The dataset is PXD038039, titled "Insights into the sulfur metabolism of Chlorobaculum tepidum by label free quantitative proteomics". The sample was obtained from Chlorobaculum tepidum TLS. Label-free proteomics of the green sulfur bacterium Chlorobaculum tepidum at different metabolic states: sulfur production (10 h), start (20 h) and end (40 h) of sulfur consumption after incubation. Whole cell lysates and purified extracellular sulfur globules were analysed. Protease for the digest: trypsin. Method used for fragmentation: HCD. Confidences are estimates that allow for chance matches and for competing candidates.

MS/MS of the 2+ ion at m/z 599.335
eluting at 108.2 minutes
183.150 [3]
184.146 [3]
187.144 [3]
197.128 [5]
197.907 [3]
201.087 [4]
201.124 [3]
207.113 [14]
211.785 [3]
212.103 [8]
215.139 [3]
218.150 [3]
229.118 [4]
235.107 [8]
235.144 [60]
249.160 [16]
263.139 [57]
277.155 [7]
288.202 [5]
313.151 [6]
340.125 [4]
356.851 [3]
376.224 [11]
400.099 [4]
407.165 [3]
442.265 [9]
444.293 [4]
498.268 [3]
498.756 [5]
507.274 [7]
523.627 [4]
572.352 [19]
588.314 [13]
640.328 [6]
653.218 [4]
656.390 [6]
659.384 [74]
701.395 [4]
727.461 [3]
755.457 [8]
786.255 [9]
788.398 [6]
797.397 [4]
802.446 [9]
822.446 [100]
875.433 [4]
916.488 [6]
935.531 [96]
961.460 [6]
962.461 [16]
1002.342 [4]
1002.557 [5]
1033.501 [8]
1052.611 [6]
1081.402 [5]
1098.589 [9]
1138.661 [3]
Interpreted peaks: 444.293 y4, 572.352 y6 +GA, 659.384 y7 +S, 822.446 y8 +Y, 935.531 y9 +L, 1098.589 y10 +Y, 263.139 b2 +VY, 376.224 b3 +L, 235.144 a2, 249.160 int. YL-CO, 277.155 int. YL
Plausible peptides:
1. VYLYSGAGLVR	0.99
Modifications: none; Elemental formula: C56H88N14O15; Monoisotopic mass: 1196.6554 Da; Intensity explained: 64%; Protein match: Isochorismate synthase MenF (menF, Q8KBE9); Neutral mass: 1196.655 Da